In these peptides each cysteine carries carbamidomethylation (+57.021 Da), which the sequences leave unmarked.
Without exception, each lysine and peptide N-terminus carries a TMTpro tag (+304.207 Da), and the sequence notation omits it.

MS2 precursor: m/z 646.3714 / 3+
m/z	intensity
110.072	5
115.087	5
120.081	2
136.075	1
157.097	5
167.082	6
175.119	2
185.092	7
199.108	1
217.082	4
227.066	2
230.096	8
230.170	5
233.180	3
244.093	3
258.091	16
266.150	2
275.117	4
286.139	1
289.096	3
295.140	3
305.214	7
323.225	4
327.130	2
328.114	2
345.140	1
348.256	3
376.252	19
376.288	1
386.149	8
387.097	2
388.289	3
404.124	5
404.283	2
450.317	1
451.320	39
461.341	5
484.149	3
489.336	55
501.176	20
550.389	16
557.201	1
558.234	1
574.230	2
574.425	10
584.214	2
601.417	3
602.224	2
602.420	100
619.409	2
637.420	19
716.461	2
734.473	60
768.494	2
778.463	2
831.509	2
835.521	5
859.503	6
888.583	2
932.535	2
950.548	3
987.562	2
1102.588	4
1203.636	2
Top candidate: ALLPCQDTPSVK, 99%
Molecular formula: C73[13C]14H147N17[15N]4O25S
Intensity explained: 87%
Cleavages seen: 10 of 11
Species: Python bivittatus
Assignments: [(157.10, "internal-PS-CO"), (167.08, "internal-PS-H2O"), (185.09, "internal-PS"), (199.11, "internal-TP"), (217.08, "internal-DT"), (230.10, "internal-PC-CO"), (244.09, "internal-QD"), (258.09, "internal-PC"), (286.14, "internal-TPS"), (289.10, "internal-CQ"), (305.21, "tag ion"), (327.13, "internal-QDT-H2O"), (345.14, "internal-QDT"), (348.26, "a_1"), (376.25, "b_1"), (386.15, "internal-PCQ"), (404.12, "internal-CQD"), (451.32, "y_1"), (461.34, "a_2"), (489.34, "b_2"), (501.18, "internal-PCQD"), (550.39, "y_2"), (574.43, "a_3"), (602.22, "internal-PCQDT"), (602.42, "b_3"), (619.41, "y_3-H2O"), (637.42, "y_3"), (716.46, "y_4-H2O"), (734.47, "y_4"), (831.51, "a_5"), (835.52, "y_5"), (859.50, "b_5"), (932.54, "y_6-H2O"), (950.55, "y_6"), (987.56, "b_6"), (1102.59, "b_7"), (1203.64, "b_8")]

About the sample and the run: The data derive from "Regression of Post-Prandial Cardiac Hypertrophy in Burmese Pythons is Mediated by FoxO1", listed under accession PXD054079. Sample from Python bivittatus. The study asks how post-prandial cardiac hypertrophy in Burmese pythons regresses during fasting after a meal. Python ventricular tissue from several feeding timepoints (2 pythons per timepoint, 2 preparations per ventricle) was profiled by TMT-based proteomics alongside transcriptomics, and FoxO1 function was tested in cultured cardiomyocytes treated with post-fed python plasma. Conditions of this sample: material: heart ventricle tissue; mixed: pooled feeding timepoints (TMT multiplex). Digestion: trypsin. The experiment used Q Exactive HF-X as its mass spectrometer. Fragments with a clear isotope pattern were recalculated as singly charged ions.